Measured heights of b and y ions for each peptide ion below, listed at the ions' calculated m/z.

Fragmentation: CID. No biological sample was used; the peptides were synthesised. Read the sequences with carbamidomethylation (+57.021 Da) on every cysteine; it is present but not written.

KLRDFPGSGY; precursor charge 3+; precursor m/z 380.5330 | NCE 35
m/z:182.081, intensity:183, label:y1
m/z:239.103, intensity:67, label:y2
m/z:242.186, intensity:1, label:b2
m/z:257.161, intensity:7, label:b4++
m/z:326.135, intensity:6, label:y3
m/z:330.695, intensity:12, label:b5++
m/z:383.156, intensity:1, label:y4
m/z:407.732, intensity:20, label:b7++
m/z:449.706, intensity:1, label:y8++
m/z:451.248, intensity:169, label:b8++
m/z:479.759, intensity:1000, label:b9++
m/z:480.209, intensity:412, label:y5
m/z:506.248, intensity:2, label:y9++
m/z:513.314, intensity:2, label:b4
m/z:627.277, intensity:1, label:y6
m/z:660.383, intensity:1, label:b5
m/z:814.457, intensity:1, label:b7

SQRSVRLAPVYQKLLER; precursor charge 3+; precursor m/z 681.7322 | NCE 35
m/z:209.126, intensity:5, label:y3++
m/z:216.098, intensity:9, label:b2
m/z:230.119, intensity:1, label:b4++
m/z:304.162, intensity:19, label:y2
m/z:329.716, intensity:6, label:y5++
m/z:357.704, intensity:86, label:b6++
m/z:372.199, intensity:31, label:b3
m/z:393.745, intensity:6, label:y6++
m/z:414.246, intensity:31, label:b7++
m/z:417.246, intensity:44, label:y3
m/z:449.764, intensity:62, label:b8++
m/z:459.231, intensity:17, label:b4
m/z:475.277, intensity:30, label:y7++
m/z:498.291, intensity:13, label:b9++
m/z:530.330, intensity:156, label:y4
m/z:547.825, intensity:39, label:b10++
m/z:558.299, intensity:23, label:b5
m/z:573.338, intensity:105, label:y9++
m/z:608.856, intensity:21, label:y10++
m/z:629.357, intensity:80, label:b11++
m/z:658.425, intensity:174, label:y5
m/z:693.386, intensity:111, label:b12++
m/z:714.401, intensity:11, label:b6
m/z:743.449, intensity:18, label:y12++
m/z:757.434, intensity:167, label:b13++
m/z:786.483, intensity:109, label:y6
m/z:792.983, intensity:20, label:y13++
m/z:813.976, intensity:61, label:b14++
m/z:827.485, intensity:53, label:b7
m/z:836.499, intensity:108, label:y14++
m/z:870.518, intensity:107, label:b15++
m/z:898.522, intensity:13, label:b8
m/z:914.549, intensity:19, label:y15++
m/z:935.039, intensity:1000, label:b16++
m/z:949.547, intensity:179, label:y7
m/z:978.579, intensity:3, label:y16++
m/z:995.574, intensity:3, label:b9
m/z:1048.615, intensity:40, label:y8
m/z:1094.643, intensity:4, label:b10
m/z:1145.668, intensity:166, label:y9
m/z:1216.705, intensity:27, label:y10
m/z:1257.706, intensity:3, label:b11
m/z:1329.789, intensity:30, label:y11
m/z:1385.765, intensity:4, label:b12
m/z:1513.860, intensity:1, label:b13

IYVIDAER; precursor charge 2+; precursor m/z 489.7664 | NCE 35
m/z:175.119, intensity:17, label:y1
m/z:277.155, intensity:400, label:b2
m/z:304.162, intensity:11, label:y2
m/z:351.693, intensity:17, label:y6++
m/z:375.199, intensity:86, label:y3
m/z:376.223, intensity:214, label:b3
m/z:433.224, intensity:15, label:y7++
m/z:490.226, intensity:1, label:y4
m/z:603.310, intensity:401, label:y5
m/z:604.334, intensity:79, label:b5
m/z:675.371, intensity:5, label:b6
m/z:702.378, intensity:1000, label:y6
m/z:804.414, intensity:8, label:b7
m/z:865.441, intensity:55, label:y7